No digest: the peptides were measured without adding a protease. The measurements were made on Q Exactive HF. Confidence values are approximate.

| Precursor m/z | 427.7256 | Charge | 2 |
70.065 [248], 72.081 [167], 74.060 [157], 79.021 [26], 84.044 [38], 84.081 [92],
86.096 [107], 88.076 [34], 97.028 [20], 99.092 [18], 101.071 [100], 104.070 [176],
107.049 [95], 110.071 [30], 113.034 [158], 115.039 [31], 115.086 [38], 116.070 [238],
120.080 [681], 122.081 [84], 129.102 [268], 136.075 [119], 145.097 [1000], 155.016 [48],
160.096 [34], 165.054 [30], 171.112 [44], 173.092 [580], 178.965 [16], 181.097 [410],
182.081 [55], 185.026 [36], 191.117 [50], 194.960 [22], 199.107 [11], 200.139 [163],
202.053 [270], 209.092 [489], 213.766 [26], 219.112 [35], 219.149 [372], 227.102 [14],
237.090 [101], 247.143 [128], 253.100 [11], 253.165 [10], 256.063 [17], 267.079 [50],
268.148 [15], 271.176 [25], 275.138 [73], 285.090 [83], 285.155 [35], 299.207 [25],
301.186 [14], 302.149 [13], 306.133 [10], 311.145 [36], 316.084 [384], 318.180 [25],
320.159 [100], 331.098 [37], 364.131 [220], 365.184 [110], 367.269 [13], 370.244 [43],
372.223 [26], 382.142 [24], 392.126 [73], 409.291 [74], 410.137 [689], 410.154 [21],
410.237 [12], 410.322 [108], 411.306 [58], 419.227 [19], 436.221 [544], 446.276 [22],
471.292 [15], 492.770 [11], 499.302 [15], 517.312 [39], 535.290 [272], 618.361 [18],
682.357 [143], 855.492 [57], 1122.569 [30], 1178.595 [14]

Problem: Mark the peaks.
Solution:
237.09,y2
365.18,y3
436.22,y4
535.29,y5
268.15,y5^2
682.36,y6
173.09,b2
320.16,b3
419.23,b4
618.36,b6
301.19,y3-CH4SO
372.22,y4-CH4SO
471.29,y5-CH4SO
302.15,b3-H2O
74.06,a1
145.10,a2
271.18,int. AKA
299.21,int. VAK
318.18,int. AFV
370.24,int. VAKA
446.28,int. FVAK
72.08,immonium V
84.08,immonium K-NH3
120.08,immonium F

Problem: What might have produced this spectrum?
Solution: TAFVAKAM(ox) (prob. 99%)

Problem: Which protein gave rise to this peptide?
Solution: Lamina-associated polypeptide 2, isoform alpha (TMPO, P42166, Homo sapiens), residues 586 to 593.

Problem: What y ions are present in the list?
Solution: y2, y3, y4, y5 and y6.

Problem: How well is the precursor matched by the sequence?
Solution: Since the calculated m/z is 427.7257, the error works out to -0.1 ppm.